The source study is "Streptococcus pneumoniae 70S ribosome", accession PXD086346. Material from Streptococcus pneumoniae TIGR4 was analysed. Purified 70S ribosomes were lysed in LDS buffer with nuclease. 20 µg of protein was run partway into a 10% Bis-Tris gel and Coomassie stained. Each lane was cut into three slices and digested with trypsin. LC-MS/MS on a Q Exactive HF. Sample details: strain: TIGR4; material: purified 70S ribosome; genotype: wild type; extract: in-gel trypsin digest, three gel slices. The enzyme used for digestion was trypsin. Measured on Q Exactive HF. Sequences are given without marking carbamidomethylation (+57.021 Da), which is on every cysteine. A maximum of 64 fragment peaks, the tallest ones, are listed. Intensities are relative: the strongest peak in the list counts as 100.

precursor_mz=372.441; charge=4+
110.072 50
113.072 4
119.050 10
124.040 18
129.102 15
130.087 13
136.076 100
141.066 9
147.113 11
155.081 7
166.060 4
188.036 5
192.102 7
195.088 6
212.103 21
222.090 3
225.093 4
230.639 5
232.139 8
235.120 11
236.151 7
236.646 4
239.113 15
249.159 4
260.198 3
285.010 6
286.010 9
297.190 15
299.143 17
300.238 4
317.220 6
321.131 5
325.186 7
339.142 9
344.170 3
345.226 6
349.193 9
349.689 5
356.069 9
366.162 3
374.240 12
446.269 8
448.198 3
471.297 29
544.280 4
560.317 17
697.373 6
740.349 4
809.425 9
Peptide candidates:
* IYYTHSNHPGGLK [99%]
Modified residues: none | Formula: C68H99N19O19 | Theoretical neutral mass: 1485.7365 Da | Explained intensity: 61% | Bonds covered: 7 of 12 | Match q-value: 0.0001 | Neutral mass: 1485.735 Da | Residues whose order the peaks leave open: Y2-H5, S6-H8
Explained peaks:
110.072 50 Imm-H
113.072 4 n/a
119.050 10 n/a
124.040 18 n/a
129.102 15 y1-H2O
130.087 13 y1-NH3
136.076 100 Imm-Y
141.066 9 n/a
147.113 11 y1
155.081 7 int. PG
166.060 4 n/a
188.036 5 n/a
192.102 7 n/a
195.088 6 n/a
212.103 21 int. PGG
222.090 3 n/a
225.093 4 n/a
230.639 5 n/a
232.139 8 n/a
235.120 11 int. HP
236.151 7 y5++
236.646 4 n/a
239.113 15 int. TH
249.159 4 a2
260.198 3 y2
285.010 6 n/a
286.010 9 n/a
297.190 15 n/a
299.143 17 n/a
300.238 4 n/a
317.220 6 y3
321.131 5 int. HSN-H2O
325.186 7 int. PGGL
339.142 9 int. HSN
344.170 3 y12++++
345.226 6 n/a
349.193 9 n/a
349.689 5 n/a
356.069 9 n/a
366.162 3 n/a
374.240 12 y4
446.269 8 n/a
448.198 3 n/a
471.297 29 y5
544.280 4 n/a
560.317 17 n/a
697.373 6 n/a
740.349 4 n/a
809.425 9 y8